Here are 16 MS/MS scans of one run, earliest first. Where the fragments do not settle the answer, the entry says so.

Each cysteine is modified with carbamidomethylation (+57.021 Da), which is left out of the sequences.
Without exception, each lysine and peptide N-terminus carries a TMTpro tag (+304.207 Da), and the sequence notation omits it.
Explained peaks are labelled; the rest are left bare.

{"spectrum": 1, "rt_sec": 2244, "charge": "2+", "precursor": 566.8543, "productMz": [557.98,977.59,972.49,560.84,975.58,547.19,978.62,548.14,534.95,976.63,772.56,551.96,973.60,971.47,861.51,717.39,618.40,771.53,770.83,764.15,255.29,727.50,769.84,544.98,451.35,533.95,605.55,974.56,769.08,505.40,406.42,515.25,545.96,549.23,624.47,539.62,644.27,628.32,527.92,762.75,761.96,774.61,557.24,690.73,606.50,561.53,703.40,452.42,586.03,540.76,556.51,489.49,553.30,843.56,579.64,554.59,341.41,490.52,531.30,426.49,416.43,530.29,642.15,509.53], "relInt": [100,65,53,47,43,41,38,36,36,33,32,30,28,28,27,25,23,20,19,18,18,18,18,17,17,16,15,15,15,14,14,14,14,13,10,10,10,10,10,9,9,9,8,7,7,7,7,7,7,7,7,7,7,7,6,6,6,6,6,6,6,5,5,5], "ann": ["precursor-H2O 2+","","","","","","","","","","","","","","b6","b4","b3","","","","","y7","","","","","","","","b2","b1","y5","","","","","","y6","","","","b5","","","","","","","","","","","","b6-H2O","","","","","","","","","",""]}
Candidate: TVLVGSPR
Probability correct: 99%
Elemental formula: C44[13C]7H90N12[15N]2O14
Matched intensity: 22%
Cleavages seen: 6 of 7
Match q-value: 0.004
Organism: Homo sapiens

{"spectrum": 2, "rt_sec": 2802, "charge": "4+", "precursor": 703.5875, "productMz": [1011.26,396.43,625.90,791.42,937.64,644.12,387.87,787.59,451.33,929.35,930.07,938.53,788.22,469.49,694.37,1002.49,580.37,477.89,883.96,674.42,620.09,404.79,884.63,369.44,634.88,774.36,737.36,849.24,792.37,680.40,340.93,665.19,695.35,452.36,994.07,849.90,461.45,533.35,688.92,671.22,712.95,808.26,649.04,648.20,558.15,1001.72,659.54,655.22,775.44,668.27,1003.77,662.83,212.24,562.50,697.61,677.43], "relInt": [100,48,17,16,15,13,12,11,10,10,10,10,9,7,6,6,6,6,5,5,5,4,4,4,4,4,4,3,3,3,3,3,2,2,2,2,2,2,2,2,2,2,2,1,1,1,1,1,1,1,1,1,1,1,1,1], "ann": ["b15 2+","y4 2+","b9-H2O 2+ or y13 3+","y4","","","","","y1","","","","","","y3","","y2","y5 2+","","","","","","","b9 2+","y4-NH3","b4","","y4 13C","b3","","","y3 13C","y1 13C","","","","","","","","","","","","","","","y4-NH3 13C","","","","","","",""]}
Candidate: NNFGAEPPHQN(deam)GECYPNEK
Probability correct: 95%
Elemental formula: C109[13C]14H181N29[15N]4O40S
Matched intensity: 58%
Cleavages seen: 8 of 18
Organism: Homo sapiens

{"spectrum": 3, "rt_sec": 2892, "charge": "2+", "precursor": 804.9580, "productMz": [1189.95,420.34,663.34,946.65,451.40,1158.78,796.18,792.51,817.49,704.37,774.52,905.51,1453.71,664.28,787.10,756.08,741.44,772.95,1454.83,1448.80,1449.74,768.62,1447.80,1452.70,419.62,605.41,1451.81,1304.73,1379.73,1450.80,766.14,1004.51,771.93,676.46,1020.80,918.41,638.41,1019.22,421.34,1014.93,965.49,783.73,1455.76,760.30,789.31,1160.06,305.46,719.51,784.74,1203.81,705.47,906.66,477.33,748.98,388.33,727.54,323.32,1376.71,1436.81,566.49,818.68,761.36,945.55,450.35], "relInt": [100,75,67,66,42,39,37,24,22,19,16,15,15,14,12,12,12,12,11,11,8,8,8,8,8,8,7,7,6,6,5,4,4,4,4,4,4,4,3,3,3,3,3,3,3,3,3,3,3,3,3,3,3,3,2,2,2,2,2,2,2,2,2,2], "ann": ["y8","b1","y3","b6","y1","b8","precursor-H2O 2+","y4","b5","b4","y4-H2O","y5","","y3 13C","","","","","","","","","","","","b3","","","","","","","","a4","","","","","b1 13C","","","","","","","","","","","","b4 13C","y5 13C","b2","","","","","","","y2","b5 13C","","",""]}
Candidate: N(deam)GQVIEPDK
Probability correct: 99%
Elemental formula: C58[13C]14H119N13[15N]4O23
Matched intensity: 71%
Cleavages seen: 8 of 8
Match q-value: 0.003
Organism: Homo sapiens

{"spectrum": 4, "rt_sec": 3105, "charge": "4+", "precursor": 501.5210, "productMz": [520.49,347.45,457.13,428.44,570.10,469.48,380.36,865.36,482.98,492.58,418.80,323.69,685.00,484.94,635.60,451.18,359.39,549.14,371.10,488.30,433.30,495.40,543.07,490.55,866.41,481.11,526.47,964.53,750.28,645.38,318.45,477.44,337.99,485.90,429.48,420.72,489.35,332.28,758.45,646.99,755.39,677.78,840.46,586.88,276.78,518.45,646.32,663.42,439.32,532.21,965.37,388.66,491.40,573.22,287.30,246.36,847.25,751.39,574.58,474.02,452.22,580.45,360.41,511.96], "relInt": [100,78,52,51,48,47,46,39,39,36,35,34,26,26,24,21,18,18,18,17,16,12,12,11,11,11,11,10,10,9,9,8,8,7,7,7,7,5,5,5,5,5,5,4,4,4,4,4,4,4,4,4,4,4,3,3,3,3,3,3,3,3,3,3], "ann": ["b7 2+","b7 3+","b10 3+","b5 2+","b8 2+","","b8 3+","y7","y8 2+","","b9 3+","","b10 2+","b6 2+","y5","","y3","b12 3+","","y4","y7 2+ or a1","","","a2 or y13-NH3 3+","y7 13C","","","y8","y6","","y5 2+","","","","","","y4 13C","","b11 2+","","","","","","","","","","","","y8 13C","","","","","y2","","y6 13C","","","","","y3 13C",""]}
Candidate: RGEAHLAVN(deam)DFELAR
Probability correct: 95%
Elemental formula: C81[13C]7H140N24[15N]2O27
Matched intensity: 68%
Cleavages seen: 9 of 14
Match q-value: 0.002
Organism: Homo sapiens

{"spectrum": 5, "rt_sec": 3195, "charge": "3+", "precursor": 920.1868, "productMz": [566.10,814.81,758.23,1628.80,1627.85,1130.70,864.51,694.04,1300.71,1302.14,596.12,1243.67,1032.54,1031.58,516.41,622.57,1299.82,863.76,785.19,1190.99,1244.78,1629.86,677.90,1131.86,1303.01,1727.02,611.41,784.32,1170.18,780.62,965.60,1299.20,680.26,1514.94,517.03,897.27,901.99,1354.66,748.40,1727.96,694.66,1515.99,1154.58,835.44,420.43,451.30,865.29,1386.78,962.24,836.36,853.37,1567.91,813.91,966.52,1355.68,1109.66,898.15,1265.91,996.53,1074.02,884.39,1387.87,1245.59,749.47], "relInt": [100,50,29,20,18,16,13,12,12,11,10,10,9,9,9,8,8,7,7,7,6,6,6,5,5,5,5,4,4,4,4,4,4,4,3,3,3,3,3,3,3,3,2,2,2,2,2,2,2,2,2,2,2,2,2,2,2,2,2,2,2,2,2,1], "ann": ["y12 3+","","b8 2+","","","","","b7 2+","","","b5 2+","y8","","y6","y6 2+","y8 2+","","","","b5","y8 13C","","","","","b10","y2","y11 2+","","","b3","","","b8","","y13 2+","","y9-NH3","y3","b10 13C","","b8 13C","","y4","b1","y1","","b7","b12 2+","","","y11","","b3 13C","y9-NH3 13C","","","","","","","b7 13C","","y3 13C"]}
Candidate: DKLPQPVQPDPVSHCK with an M+1 precursor
Probability correct: 50%
Alternative assignments: DKLPQ(deam)PVQPDPVSHCK [25%]; DKLPQPVQ(deam)PDPVSHCK [15%]
Organism: Homo sapiens

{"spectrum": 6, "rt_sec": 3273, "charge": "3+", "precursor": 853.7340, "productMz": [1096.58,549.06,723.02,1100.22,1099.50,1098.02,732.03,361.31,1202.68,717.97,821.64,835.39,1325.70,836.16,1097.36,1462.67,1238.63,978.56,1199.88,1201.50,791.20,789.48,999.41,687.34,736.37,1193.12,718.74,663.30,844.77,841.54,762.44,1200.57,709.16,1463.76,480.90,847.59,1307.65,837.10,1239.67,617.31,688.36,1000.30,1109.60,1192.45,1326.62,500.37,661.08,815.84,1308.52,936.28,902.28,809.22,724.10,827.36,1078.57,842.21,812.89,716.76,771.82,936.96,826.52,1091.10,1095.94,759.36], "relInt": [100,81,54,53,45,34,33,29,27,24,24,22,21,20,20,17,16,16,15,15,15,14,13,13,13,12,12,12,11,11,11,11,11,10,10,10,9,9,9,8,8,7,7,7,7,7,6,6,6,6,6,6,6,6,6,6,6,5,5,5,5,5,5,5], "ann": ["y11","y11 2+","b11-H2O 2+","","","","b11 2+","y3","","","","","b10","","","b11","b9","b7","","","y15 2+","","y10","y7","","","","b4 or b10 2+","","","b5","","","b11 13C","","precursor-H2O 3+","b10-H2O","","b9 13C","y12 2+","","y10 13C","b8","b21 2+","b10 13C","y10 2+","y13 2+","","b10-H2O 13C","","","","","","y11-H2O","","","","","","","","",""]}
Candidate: GGLMVSEMESHPPSQGPGDGER with an M+1 precursor
Probability correct: 90%
Elemental formula: C99[13C]7H169N29[15N]2O38S2
Matched intensity: 51%
Cleavages seen: 10 of 21
Organism: Homo sapiens

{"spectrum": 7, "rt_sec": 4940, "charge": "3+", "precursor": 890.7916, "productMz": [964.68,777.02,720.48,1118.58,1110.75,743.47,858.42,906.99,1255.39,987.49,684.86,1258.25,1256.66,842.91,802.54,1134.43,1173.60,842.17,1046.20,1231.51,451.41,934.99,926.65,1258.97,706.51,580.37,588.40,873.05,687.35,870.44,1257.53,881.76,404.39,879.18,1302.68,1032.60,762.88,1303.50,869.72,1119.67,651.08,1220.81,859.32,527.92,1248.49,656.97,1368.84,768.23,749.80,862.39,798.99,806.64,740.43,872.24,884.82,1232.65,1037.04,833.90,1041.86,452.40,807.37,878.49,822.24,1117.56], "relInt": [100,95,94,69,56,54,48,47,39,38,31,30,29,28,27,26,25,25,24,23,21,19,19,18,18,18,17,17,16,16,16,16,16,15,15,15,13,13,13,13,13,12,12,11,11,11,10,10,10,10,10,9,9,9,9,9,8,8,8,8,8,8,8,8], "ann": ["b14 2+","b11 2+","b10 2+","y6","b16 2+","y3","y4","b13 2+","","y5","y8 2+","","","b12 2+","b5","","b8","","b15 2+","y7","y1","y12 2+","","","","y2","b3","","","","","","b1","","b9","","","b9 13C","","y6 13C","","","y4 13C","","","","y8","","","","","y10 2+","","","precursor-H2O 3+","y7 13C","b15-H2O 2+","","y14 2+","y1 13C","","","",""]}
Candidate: VLAVN(deam)QENEHLMEDYEK
Probability correct: 95%
Elemental formula: C104[13C]14H186N24[15N]4O39S
Matched intensity: 66%
Cleavages seen: 13 of 16
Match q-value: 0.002
Organism: Homo sapiens

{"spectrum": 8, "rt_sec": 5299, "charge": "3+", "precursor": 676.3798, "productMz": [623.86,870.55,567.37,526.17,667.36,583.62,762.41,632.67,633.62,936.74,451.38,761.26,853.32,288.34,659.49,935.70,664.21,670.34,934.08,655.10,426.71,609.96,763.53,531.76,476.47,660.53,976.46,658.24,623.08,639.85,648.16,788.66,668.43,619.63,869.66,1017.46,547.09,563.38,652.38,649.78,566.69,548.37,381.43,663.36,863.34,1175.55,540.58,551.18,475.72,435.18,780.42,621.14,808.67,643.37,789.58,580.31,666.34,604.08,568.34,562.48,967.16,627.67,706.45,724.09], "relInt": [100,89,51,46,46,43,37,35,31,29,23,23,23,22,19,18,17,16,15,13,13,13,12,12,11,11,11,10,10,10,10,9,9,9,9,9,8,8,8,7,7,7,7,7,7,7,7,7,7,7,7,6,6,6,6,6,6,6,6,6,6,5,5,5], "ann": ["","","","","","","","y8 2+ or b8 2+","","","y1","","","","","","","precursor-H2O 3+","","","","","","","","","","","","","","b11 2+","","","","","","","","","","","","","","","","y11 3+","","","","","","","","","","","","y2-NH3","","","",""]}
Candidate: ARCAELEEALQK with an M+1 precursor
Probability correct: 45%

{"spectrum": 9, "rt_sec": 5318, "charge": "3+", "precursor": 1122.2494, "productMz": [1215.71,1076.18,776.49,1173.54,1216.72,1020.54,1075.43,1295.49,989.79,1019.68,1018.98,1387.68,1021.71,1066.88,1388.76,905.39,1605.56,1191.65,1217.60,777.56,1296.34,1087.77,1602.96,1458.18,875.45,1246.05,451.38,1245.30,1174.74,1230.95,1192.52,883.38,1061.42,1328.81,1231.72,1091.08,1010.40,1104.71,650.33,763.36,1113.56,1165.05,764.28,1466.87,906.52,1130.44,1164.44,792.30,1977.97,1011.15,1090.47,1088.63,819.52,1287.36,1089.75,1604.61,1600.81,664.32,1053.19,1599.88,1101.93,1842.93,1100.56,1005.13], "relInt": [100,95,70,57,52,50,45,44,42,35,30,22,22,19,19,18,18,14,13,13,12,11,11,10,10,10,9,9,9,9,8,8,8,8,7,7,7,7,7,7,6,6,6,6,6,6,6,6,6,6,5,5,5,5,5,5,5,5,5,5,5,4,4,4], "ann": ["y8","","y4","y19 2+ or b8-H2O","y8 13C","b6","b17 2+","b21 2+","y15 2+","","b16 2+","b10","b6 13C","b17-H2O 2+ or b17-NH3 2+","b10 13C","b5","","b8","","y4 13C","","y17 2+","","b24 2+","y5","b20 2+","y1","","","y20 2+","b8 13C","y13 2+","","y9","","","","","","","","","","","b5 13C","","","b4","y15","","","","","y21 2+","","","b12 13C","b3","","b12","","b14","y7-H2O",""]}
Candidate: ETEQIN(deam)GNPVPDENGHIPGWVPVEK
Probability correct: 65%
Alternative assignments: ETEQINGN(deam)PVPDENGHIPGWVPVEK [30%]
Too few site-determining ions to place the modification firmly.
Organism: Homo sapiens

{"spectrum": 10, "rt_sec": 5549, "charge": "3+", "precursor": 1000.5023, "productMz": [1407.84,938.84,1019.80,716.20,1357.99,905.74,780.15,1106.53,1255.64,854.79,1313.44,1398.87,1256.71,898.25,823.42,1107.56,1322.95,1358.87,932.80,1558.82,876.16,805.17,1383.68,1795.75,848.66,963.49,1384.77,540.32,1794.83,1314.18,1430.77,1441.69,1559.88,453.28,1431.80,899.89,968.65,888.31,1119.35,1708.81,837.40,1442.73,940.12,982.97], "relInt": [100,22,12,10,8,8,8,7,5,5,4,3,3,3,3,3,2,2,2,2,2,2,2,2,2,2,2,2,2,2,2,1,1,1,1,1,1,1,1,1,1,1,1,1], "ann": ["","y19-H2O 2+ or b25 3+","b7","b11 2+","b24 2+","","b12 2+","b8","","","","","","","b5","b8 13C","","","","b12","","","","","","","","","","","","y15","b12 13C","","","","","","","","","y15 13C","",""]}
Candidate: SCSPSPVSPQVQPQAADTISDSVAVPA
Probability correct: 60%

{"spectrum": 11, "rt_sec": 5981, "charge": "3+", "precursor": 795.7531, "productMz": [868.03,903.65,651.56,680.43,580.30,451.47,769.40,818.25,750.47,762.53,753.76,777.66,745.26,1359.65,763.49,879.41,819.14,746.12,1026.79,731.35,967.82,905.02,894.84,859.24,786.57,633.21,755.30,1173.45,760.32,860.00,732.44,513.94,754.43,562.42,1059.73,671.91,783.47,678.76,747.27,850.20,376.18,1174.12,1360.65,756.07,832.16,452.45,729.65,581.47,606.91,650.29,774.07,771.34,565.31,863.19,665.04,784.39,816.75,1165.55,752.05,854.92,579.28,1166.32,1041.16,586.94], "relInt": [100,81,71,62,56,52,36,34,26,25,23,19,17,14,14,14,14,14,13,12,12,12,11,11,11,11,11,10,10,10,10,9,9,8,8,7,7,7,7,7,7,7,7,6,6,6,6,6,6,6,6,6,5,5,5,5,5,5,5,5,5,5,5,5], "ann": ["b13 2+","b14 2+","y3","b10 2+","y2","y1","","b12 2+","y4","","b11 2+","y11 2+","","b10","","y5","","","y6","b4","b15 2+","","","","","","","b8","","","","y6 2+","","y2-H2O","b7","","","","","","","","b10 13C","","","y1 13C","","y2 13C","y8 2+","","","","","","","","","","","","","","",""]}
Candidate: DDPVTNLNN(deam)AFEVAEK
Probability correct: 70%
Alternative assignments: DDPVTNLN(deam)NAFEVAEK [20%]
Too few site-determining ions to place the modification firmly.
Organism: Homo sapiens

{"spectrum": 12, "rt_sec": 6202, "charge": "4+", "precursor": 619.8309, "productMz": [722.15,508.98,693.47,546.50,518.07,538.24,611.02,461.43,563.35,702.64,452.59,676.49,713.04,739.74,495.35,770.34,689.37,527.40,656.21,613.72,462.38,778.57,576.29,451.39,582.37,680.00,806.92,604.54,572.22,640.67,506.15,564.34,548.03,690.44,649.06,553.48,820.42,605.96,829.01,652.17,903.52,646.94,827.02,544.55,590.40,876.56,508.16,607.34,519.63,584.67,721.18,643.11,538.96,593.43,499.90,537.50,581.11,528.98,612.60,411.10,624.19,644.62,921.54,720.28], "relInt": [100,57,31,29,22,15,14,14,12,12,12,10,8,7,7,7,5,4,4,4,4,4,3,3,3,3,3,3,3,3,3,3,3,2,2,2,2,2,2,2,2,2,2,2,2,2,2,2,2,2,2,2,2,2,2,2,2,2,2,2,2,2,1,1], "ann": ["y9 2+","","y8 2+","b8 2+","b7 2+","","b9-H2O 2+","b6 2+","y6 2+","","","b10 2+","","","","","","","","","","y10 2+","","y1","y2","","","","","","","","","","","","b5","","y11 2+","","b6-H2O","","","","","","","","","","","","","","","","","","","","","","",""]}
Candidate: SDALETLGFLN(deam)HYQMK
Probability correct: 70%
Alternative assignments: SDALETLGFLNHYQ(deam)MK [25%]
Too few site-determining ions to place the modification firmly.
Organism: Homo sapiens

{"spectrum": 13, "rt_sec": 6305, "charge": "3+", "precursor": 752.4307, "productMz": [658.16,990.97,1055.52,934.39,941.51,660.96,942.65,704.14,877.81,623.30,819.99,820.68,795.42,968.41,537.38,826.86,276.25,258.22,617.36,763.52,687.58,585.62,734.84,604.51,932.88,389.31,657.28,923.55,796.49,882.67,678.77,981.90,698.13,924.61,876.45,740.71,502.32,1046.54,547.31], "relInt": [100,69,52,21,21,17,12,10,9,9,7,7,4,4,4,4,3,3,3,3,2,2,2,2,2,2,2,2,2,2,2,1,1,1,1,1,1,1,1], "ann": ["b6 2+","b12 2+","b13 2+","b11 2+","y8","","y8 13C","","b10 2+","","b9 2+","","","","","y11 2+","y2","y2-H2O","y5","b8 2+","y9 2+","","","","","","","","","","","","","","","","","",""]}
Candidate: SIVDYKPNLDLLEQ
Probability correct: 99%
Elemental formula: C90[13C]14H169N19[15N]4O31
Matched intensity: 79%
Cleavages seen: 9 of 13
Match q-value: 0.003
Organism: Homo sapiens

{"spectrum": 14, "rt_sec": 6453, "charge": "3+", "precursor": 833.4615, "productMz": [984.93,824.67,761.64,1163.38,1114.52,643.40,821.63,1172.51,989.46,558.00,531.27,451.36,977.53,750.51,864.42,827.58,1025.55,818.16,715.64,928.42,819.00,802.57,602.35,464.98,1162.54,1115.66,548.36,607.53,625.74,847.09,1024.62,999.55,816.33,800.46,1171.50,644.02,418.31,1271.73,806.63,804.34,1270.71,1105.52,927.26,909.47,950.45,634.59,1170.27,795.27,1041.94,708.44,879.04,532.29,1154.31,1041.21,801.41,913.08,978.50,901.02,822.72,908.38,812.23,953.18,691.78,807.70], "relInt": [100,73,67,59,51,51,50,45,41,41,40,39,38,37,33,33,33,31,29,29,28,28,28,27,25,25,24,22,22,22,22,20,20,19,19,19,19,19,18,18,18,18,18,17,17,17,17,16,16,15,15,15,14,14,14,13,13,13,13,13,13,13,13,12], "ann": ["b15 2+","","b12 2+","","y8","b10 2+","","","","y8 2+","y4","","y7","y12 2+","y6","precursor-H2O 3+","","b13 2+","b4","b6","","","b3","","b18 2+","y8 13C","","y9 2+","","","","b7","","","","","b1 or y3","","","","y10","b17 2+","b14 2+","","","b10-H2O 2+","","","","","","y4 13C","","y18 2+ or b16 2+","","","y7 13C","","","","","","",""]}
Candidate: LALLNVATQGVHLW(diox)DLQDR
Probability correct: 90%
Elemental formula: C105[13C]7H181N29[15N]2O33
Matched intensity: 48%
Cleavages seen: 13 of 18
Organism: Homo sapiens

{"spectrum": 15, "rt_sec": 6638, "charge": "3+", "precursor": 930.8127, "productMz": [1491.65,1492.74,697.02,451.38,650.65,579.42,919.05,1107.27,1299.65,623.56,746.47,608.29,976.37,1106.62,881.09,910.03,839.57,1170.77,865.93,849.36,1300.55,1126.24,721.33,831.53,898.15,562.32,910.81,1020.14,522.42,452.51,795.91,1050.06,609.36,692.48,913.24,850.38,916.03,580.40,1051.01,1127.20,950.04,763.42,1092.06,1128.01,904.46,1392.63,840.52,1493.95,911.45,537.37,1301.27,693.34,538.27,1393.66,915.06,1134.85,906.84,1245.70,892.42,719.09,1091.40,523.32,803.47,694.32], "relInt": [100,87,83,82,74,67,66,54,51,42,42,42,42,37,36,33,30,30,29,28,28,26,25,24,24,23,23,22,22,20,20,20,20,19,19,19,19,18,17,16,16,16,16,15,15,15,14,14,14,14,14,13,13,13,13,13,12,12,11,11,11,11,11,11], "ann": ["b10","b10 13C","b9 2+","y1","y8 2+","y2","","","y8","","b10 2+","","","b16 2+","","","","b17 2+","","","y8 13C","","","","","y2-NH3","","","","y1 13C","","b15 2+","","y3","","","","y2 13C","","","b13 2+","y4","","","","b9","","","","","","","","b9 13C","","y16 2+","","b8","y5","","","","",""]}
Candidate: MSN(deam)YDTDLFVPYFEAIQK
Probability correct: 85%
Elemental formula: C117[13C]14H194N22[15N]4O38S
Matched intensity: 49%
Cleavages seen: 9 of 17
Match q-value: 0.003
Organism: Homo sapiens

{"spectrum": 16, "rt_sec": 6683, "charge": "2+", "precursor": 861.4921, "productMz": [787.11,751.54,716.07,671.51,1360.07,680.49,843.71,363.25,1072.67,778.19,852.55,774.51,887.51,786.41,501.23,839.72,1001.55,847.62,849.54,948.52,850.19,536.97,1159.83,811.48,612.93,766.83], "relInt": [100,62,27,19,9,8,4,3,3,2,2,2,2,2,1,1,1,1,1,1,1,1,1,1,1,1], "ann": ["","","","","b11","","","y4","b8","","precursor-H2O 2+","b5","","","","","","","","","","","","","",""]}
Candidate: VLGSILNASTVAAAM
Probability correct: 90%
Elemental formula: C69[13C]7H133N17[15N]2O23S
Matched intensity: 7%
Cleavages seen: 3 of 14
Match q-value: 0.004
Organism: Homo sapiens

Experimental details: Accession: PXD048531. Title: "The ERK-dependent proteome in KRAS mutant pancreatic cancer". The sample derives from Homo sapiens. Recorded for this sample: material: cultured cells; health: pancreatic ductal adenocarcinoma (KRAS mutant); extract: total peptides (global proteome); multiplexed conditions: SCH772984 1 uM vs vehicle (DMSO), 1 h and 24 h; fraction: 8. The enzyme used for digestion was trypsin. Instrument: Orbitrap Fusion Lumos, CID. Expect fragment mass errors of up to 0.5 m/z.